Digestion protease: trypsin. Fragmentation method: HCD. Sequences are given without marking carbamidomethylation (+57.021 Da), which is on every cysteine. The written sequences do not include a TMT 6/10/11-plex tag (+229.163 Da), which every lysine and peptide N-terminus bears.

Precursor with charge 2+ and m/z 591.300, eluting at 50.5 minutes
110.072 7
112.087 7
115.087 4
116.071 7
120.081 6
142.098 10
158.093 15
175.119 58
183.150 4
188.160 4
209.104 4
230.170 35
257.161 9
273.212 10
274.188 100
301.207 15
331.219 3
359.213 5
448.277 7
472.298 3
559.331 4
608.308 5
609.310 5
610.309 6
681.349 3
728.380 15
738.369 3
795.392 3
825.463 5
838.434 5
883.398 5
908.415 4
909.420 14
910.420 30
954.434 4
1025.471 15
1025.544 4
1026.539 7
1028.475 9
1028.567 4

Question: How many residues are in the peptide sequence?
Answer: Peptide length = 9 residues.

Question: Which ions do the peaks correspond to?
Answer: 175.12 -> y1 +R; 274.19 -> y2 +V; 301.21 -> b1 +A; 448.28 -> b2 +F; 608.31 -> b3 +C; 908.42 -> b7; 158.09 -> y1-NH3; 257.16 -> y2-NH3; 273.21 -> a1; 112.09 -> imm R-NH3; 120.08 -> imm F; 230.17 -> whole tag

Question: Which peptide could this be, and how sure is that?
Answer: AFCAGGDVR
Posterior probability: 99%

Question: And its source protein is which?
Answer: 3-hydroxyisobutyryl-CoA hydrolase, mitochondrial (Hibch, Q86BP1), residues 100 to 108.